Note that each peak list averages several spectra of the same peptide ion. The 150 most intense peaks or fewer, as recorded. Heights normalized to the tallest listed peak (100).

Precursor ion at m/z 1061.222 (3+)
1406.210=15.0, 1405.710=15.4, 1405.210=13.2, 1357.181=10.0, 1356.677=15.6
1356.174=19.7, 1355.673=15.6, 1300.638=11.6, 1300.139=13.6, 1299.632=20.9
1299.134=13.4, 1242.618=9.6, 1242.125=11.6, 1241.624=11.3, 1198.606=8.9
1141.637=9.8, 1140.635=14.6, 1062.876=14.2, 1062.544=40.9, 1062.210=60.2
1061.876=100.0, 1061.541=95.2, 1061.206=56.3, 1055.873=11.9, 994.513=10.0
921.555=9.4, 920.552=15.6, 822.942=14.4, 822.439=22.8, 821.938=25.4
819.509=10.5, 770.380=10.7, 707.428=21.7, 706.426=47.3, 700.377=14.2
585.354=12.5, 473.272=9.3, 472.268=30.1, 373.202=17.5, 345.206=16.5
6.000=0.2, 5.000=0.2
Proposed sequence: TTGIVLDSGDGVSHTVPIYEGYTLPHAIIR
ID confidence: fairly high
PTMs: none | Theoretical neutral mass: 3180.6455 Da | Bonds covered: 9 of 29
Peaks accounted for:
  345.206 y6-NH3++
  373.202 b4
  472.268 b5
  473.272 internal-VPIY
  585.354 b6
  700.377 b7
  706.426 y6
  707.428 y6 M+1
  770.380 b16++
  819.509 y7
  821.938 y14++
  822.439 y14++ M+1
  822.942 y14++ M+2
  920.552 y8
  921.555 y8 M+1
  1061.206 p+++
  1061.541 p+++ M+1
  1061.876 p+++ M+2
  1062.210 p+++ M+3
  1140.635 y10
  1141.637 y10 M+1
  1241.624 y23++
  1242.125 y23++ M+1
  1242.618 y23++ M+2
  1299.134 y24++
  1299.632 y24++ M+1
  1300.139 y24++ M+2
  1300.638 y24++ M+3
  1405.210 y26++
  1405.710 y26++ M+1
  1406.210 y26++ M+2

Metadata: The sample material stems from Zea mays. How were the ions fragmented? By CID.